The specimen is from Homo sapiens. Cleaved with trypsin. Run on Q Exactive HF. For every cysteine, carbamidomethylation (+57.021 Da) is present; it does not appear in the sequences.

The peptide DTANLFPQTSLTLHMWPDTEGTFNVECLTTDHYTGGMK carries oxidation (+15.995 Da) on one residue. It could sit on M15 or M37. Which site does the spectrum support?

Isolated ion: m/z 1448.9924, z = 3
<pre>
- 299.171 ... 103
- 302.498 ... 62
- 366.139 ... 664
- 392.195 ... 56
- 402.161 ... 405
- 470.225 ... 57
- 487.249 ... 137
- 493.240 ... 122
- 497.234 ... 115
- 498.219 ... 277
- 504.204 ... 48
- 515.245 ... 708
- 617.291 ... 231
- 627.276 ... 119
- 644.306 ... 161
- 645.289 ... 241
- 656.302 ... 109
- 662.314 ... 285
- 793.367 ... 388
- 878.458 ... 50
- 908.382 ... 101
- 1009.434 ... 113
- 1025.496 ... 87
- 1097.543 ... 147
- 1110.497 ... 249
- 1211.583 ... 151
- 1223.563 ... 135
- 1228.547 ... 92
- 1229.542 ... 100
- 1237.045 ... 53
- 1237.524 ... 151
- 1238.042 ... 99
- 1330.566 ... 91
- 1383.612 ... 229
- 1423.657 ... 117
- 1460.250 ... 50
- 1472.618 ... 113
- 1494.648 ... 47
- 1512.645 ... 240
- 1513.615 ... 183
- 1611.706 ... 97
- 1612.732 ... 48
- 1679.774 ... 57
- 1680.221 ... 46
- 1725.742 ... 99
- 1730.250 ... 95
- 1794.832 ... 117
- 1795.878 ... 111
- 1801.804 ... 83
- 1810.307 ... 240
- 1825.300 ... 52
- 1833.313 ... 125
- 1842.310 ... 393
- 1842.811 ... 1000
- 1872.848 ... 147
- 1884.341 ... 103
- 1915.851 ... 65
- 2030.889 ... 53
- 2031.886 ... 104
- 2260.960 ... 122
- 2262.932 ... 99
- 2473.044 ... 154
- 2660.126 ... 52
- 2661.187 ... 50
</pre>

Modified at M15: DTANLFPQTSLTLHM(+15.99)WPDTEGTFNVECLTTDHYTGGMK. Ion evidence (y7 at 793.367, y10 at 1110.497 and y13 at 1512.645) fits M15, not M37.

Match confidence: high
Marked peaks: 299.171 = int. ANL, 392.195 = y4, 402.161 = b4, 487.249 = a5, 493.240 = y5, 497.234 = b5-H2O, 498.219 = b5-NH3, 515.245 = b5, 644.306 = b6-H2O, 645.289 = b6-NH3, 656.302 = y6, 662.314 = b6, 793.367 = y7, 908.382 = y8, 1009.434 = y9, 1110.497 = y10, 1223.563 = y11, 1228.547 = b22-NH3++, 1237.045 = y22++, 1383.612 = y12, 1494.648 = y13-H2O, 1512.645 = y13, 1611.706 = y14, 1725.742 = y15, 1833.313 = y32-H2O++, 1842.310 = y32++, 1842.811 = y32++ 13C, 1872.848 = y16, 1915.851 = y33++, 2030.889 = y18, 2031.886 = y18 13C, 2260.960 = y20, 2473.044 = y22